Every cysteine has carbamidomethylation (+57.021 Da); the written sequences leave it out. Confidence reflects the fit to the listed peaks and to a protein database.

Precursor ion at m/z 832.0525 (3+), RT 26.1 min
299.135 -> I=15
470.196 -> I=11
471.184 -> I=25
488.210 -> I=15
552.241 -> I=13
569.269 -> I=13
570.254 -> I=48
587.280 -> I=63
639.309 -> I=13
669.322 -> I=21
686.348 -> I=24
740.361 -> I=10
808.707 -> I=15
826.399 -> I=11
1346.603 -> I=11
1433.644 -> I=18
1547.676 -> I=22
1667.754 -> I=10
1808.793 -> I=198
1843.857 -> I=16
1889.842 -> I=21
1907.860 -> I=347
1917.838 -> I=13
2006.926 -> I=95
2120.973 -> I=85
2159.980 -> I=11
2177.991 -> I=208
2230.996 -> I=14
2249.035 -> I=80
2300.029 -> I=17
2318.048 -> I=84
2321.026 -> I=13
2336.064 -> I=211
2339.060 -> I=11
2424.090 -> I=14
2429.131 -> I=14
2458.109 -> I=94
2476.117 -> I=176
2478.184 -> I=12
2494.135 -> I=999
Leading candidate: ASSAGNVVFNNSM[+15.9949]RESSTGASYNK (confident, 99%)
Precursor mass error: +6.7 ppm
Share of listed intensity explained: 87%
Bond coverage: 13 of 23
Order not fixed by the main ion series: A1-S2, F9-N10, M13-S16, G19-K24
Peak labels: 639.309 is y6, 740.361 is y7, 1346.603 is y12, 1433.644 is y13, 1547.676 is y14, 1808.793 is y16, 1907.860 is y17, 2006.926 is y18, 2120.973 is y19, 2177.991 is y20, 2249.035 is y21, 2336.064 is y22, 488.210 is b6, 587.280 is b7, 686.348 is b8, 1667.754 is b16, 1843.857 is y17-CH4SO, 1889.842 is y17-H2O, 2159.980 is y20-H2O, 2318.048 is y22-H2O, 299.135 is b4-H2O, 470.196 is b6-H2O, 471.184 is b6-NH3, 569.269 is b7-H2O, 570.254 is b7-NH3, 669.322 is b8-NH3, 2494.135 is prec

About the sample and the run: The sample was taken from Chryseobacterium nematophagum. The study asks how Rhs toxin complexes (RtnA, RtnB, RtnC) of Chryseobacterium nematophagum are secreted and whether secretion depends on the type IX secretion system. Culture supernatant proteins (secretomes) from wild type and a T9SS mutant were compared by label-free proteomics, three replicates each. Experimental condition: material: culture supernatant (secreted proteins); genotype: wild type; time: overnight culture; extract: TCA precipitation. Digestion protease: trypsin. MS/MS acquired on timsTOF HT.